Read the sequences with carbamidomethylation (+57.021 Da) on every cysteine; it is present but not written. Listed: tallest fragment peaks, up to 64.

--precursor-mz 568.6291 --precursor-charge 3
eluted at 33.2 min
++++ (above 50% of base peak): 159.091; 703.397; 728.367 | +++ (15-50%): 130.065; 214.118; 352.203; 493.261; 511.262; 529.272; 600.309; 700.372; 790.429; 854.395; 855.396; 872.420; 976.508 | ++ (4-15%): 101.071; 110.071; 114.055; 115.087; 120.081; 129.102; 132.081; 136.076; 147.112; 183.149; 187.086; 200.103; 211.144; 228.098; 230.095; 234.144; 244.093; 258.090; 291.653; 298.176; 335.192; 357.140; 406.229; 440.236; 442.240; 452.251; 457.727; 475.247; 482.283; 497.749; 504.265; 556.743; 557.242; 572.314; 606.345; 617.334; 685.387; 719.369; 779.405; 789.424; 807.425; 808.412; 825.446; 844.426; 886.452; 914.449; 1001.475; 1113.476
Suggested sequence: RDVASAQWSPLSATSK (confidence 99%)
Precursor error: +1.0 ppm
Matched intensity: 58%
Bonds covered: 12 of 15
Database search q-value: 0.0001
Protein match: Titin (TTN, Q8WZ42)
Taxon: Homo sapiens
Fragment assignments: 101.071 (immonium Q), 129.102 (y1-H2O), 147.112 (y1), 183.149 (internal PL-CO), 200.103 (internal AQ), 211.144 (internal PL), 234.144 (y2), 291.653 (b6-H2O^2), 298.176 (internal SPL), 335.192 (y3), 352.203 (y7^2), 406.229 (y4), 442.240 (b4), 457.727 (b8^2), 475.247 (y5-H2O), 493.261 (y5), 511.262 (b5-H2O), 529.272 (b5), 572.314 (a6), 600.309 (b6), 606.345 (y6), 685.387 (y7-H2O), 700.372 (a7), 703.397 (y7), 728.367 (b7), 790.429 (y8), 886.452 (a8), 914.449 (b8), 976.508 (y9), 1001.475 (b9)

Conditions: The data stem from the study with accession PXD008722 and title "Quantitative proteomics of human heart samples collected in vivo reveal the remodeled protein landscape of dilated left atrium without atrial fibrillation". The sample derives from Homo sapiens. Deep label-free proteomics of cardiac biopsies taken during mitral valve surgery from patients with mitral valve regurgitation and dilated left atrium but no atrial fibrillation, comparing right atrium, left atrium and left ventricle. These runs cover only right atrial biopsies from three individuals, each pre-fractionated into 12 high-pH fractions. Recorded for this sample: material: right atrium biopsy; clinical group: mitral valve regurgitation; fraction: 10. Proteins were proteolysed with trypsin. MS/MS on Q Exactive, fragmentation by HCD.